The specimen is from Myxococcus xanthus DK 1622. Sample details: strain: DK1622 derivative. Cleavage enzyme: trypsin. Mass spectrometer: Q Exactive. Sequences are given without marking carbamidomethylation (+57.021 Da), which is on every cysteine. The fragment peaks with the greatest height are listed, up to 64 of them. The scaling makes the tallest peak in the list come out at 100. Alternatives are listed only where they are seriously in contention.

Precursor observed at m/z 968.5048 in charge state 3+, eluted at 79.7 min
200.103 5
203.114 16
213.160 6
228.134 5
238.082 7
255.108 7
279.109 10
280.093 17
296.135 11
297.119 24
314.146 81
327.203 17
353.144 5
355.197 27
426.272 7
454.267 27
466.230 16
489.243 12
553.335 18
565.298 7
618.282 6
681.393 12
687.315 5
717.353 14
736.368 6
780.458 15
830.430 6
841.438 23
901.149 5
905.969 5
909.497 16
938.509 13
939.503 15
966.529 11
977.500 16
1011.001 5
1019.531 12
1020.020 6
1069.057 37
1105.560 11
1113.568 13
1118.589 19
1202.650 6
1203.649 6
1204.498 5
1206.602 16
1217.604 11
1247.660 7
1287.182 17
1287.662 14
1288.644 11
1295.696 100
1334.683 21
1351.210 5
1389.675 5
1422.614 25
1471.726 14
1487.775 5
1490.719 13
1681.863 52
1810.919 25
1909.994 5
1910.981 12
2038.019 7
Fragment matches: 200.103: internal AQ, 213.160: internal LV, 228.134: internal VQ, 296.135: b3-H2O, 297.119: b3-NH3, 314.146: b3, 327.203: internal VVQ, 355.197: internal PSGL, 426.272: internal VVQV, 454.267: internal PSGLV, 489.243: y4, 553.335: internal PSGLVV, 618.282: y5, 717.353: y6, 736.368: y12++, 830.430: y7, 841.438: y14++, 905.969: y15++, 977.500: y8, 1011.001: y17-NH3++, 1019.531: y17++, 1069.057: y18++, 1105.560: y9, 1118.589: y19++, 1203.649: y21++, 1206.602: y10, 1287.182: y23-NH3++, 1295.696: y23++, 1334.683: y11, 1351.210: y24-NH3++, 1471.726: y12, 1681.863: y14, 1810.919: y15, 1909.994: y16, 2038.019: y17
Putative peptide: NAQPSGLVVQVEPLHQTQFIVENAER - 99%
Elemental formula: C127H203N37O41
Mass error: -0.4 ppm
Matched intensity: 68%
Backbone bonds with an ion: 17 of 25
Source protein: Pilus formation protein N-terminal domain-containing protein (MXAN_1370, Q1DCJ6)
Residues the ladder does not order: N1-Q3, P4-S5, G6-L7, P13-L14, N23-R26